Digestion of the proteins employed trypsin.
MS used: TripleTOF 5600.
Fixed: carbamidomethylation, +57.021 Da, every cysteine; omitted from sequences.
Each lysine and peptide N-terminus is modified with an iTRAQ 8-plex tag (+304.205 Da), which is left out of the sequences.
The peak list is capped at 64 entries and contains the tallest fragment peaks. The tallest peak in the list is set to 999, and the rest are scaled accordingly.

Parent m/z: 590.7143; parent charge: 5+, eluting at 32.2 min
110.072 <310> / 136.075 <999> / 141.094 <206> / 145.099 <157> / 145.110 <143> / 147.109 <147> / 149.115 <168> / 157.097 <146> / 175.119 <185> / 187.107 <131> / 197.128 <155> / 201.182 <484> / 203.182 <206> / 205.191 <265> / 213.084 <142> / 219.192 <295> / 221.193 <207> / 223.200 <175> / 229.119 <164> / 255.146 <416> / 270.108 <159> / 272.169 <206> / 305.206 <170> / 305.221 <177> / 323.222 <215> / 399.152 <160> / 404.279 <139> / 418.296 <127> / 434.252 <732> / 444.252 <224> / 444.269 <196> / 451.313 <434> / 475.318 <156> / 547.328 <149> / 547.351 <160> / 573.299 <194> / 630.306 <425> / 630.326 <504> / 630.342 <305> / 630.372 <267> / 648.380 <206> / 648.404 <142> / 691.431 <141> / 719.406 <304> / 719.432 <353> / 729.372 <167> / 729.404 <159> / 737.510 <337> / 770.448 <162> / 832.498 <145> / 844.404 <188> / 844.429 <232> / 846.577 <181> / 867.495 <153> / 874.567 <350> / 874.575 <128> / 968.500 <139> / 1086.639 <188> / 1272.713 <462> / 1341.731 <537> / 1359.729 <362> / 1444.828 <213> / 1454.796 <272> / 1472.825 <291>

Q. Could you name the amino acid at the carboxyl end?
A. That is arginine (R).

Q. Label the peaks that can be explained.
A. 175.119 [y1], 272.169 [y2], 444.252 [y4], 573.299 [y5], 630.326 [y6], 844.404 [y8], 737.510 [b1], 874.575 [b2], 1086.639 [b4], 1272.713 [b6], 1359.729 [b7], 1472.825 [b8], 255.146 [y2-NH3], 1341.731 [b7-H2O], 1454.796 [b8-H2O], 846.577 [a2], 1444.828 [a8], 399.152 [internal PDAD], 110.072 [imm H], 136.075 [imm Y]

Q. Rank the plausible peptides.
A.
1) KHPDADSLYVEEIDVGETAPR (confident)

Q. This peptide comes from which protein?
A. tRNA-binding domain-containing protein (AIMP1, A0ABI7ZJ97), residues 173 to 193.

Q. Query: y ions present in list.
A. y1, y2, y4, y5, y6 and y8.